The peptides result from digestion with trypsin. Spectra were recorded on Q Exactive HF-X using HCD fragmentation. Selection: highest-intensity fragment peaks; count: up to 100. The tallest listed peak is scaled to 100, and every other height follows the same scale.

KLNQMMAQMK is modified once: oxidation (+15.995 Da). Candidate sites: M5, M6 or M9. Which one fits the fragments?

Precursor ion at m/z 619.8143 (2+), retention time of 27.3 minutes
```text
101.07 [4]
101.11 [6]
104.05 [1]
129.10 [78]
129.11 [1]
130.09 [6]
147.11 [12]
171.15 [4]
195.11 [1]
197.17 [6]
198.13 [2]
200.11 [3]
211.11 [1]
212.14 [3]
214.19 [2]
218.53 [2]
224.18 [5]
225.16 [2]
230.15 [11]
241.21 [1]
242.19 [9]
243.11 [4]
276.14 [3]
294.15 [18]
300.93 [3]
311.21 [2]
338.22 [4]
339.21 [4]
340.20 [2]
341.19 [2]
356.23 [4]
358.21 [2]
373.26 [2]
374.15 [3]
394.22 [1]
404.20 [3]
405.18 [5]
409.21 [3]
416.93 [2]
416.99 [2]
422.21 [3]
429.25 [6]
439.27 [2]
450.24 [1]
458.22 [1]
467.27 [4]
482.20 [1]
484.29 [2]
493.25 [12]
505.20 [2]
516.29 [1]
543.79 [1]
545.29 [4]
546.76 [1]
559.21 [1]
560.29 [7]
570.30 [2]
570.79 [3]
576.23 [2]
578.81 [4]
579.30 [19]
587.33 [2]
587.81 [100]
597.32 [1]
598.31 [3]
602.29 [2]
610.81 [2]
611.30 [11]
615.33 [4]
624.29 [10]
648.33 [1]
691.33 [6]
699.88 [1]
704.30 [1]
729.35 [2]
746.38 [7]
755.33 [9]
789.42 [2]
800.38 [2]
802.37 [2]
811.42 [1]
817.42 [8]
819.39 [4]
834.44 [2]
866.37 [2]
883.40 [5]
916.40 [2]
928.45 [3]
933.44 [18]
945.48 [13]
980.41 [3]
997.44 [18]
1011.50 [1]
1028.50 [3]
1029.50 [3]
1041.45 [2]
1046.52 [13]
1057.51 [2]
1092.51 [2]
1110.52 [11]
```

Assigned site M9: KLNQMMAQM(+15.99)K. Evidence: y(2) at 294.15, y(4) at 493.25 and b(8) at 945.48. Fits M9. Does not fit M6. Fits M9, not M5: y(2) at 294.15, y(4) at 493.25 and b(8) at 945.48.

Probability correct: 0.99
Fragment annotation: 101.07 is Imm-Q, 101.11 is a(1), 104.05 is Imm-M, 129.10 is y(1)-H2O, 130.09 is y(1)-NH3, 147.11 is y(1), 214.19 is a(2), 224.18 is b(2)-H2O, 225.16 is b(2)-NH3, 230.15 is y(2)-CH4SO, 242.19 is b(2), 276.14 is y(2)-H2O, 294.15 is y(2), 338.22 is b(3)-H2O, 339.21 is b(3)-NH3, 356.23 is b(3), 358.21 is y(3)-CH4SO, 374.15 is internal NQM, 404.20 is y(3)-H2O, 405.18 is y(3)-NH3, 409.21 is b(7)^2+, 422.21 is y(3), 429.25 is y(4)-CH4SO, 467.27 is b(4)-NH3, 484.29 is b(4), 493.25 is y(4), 505.20 is internal NQMM, 546.76 is b(9)^2+, 560.29 is y(5)-CH4SO, 587.81 is precursor-CH4SO^2+, 597.32 is b(5)-H2O, 598.31 is b(5)-NH3, 610.81 is precursor-H2O^2+, 611.30 is precursor-NH3^2+, 615.33 is b(5), 624.29 is y(5), 691.33 is y(6)-CH4SO, 729.35 is b(6)-NH3, 746.38 is b(6), 755.33 is y(6), 789.42 is a(7), 800.38 is b(7)-NH3, 817.42 is b(7), 819.39 is y(7)-CH4SO, 866.37 is y(7)-NH3, 883.40 is y(7), 928.45 is b(8)-NH3, 933.44 is y(8)-CH4SO, 945.48 is b(8), 980.41 is y(8)-NH3, 997.44 is y(8), 1046.52 is y(9)-CH4SO, 1092.51 is b(9), 1110.52 is y(9)